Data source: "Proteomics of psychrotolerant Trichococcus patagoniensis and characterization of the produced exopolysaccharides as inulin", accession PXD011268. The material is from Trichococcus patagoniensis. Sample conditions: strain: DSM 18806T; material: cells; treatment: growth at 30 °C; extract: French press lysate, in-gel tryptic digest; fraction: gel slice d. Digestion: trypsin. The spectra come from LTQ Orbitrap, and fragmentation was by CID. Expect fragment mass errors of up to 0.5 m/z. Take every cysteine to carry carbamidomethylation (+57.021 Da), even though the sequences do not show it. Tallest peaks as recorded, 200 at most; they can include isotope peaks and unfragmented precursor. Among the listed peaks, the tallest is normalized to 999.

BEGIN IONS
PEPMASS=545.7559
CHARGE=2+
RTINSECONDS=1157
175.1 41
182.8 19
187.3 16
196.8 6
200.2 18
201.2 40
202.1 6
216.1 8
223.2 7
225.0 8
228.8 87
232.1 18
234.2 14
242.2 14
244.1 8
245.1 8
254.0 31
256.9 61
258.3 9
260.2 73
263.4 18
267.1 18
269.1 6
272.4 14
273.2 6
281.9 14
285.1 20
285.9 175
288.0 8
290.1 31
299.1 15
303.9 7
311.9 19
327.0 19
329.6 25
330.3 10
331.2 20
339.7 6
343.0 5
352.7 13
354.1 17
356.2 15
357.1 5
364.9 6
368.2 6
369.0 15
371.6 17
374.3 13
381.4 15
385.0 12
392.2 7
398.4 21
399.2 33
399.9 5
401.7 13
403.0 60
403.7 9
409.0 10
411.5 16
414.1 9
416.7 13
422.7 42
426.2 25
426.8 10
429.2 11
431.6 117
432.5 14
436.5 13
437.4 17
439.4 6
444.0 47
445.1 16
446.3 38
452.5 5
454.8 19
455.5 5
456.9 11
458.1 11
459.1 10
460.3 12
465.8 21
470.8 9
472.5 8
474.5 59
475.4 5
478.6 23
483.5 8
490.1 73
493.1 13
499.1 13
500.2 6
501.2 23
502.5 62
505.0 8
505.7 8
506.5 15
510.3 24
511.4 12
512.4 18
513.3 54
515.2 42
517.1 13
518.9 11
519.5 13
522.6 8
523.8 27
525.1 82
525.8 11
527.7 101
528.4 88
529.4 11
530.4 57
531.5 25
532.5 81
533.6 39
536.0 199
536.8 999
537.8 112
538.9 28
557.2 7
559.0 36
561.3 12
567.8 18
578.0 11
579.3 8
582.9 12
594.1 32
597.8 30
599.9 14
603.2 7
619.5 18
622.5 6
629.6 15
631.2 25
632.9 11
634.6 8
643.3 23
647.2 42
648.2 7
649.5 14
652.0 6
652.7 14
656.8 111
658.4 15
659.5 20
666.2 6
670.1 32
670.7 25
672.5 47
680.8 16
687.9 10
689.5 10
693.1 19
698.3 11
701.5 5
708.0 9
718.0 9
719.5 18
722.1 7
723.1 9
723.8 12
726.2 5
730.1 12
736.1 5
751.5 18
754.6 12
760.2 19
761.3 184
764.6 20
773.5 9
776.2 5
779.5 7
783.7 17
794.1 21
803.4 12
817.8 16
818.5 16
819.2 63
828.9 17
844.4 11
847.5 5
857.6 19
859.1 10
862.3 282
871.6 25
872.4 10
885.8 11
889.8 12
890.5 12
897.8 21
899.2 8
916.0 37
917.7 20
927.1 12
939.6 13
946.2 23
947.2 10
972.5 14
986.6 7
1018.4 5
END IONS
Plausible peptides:
1. DLTNDELDR (confidence 99%)
Mods: none; Molecular formula: C43H71N13O20; Mass error: +3.1 ppm; Explained intensity: 34%; Cleavages seen: 6 of 8; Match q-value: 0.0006; Source protein: Small ribosomal subunit protein uS13 (rpsM, A0A2T5IP93); Organism: Trichococcus patagoniensis; Precursor neutral mass: 1089.497 Da; Order not shown by the fragments: D1-L2, E6-L7
Marked peaks: 175.1 (y1), 228.8 (b2), 290.1 (y2), 426.2 (b4-H2O), 431.6 (y7 2+), 444.0 (b4), 445.1 (b4 13C), 515.2 (y4-NH3), 536.8 (precursor-H2O 2+), 559.0 (b5), 647.2 (y5), 648.2 (y5 13C), 670.1 (b6-H2O), 761.3 (y6), 862.3 (y7)